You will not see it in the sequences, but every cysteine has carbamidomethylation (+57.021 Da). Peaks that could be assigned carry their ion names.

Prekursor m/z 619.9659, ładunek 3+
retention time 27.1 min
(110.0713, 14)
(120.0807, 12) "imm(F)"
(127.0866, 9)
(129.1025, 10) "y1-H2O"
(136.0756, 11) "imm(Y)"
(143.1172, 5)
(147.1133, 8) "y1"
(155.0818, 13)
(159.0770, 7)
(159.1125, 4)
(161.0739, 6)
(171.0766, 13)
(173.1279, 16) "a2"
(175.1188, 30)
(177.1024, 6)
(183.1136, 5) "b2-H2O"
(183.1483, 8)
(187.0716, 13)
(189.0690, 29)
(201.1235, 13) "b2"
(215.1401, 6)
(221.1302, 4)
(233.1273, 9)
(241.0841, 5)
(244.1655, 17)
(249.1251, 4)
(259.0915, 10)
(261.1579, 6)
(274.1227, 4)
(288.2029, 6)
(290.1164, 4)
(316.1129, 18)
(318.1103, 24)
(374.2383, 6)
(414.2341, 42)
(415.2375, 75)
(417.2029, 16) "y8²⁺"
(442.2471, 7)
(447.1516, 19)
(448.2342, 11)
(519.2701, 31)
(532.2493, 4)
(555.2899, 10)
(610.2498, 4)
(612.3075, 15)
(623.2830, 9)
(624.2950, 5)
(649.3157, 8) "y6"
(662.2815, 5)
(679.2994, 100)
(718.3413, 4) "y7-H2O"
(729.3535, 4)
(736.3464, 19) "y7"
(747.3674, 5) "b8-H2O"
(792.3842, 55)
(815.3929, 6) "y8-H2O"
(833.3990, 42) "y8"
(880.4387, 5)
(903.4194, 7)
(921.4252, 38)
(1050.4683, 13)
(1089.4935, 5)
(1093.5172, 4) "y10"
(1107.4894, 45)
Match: VTFTASTGPYPSESANTK - 90%
Mods: none
Monoisotopic mass: 1856.8792 Da
Precursor error: -1.8 ppm
Matched intensity: 19%
Bond coverage: 6 of 17
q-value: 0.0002
Order not fixed by the main ion series: V1-T2, F3-G8, P9-Y10, E13-T17
Apparently also in the isolation window: MGEEICACIR, charge 2, m/z 619.77; its peaks: y1 175.1188, b2 189.0690, y2 288.2029, b3 318.1103, b4 447.1516, y3 448.2342, y4 519.2701, y5 679.2994, y6 792.3842, y7 921.4252, y8 1050.4683, y9 1107.4894

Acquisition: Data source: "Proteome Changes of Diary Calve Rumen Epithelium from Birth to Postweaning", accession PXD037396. The sample analysed here came from Bos taurus. The sample: strain: Holstein; material: rumen epithelium. The enzyme used for digestion was trypsin. Fragmentation by HCD; spectra measured on Q Exactive HF.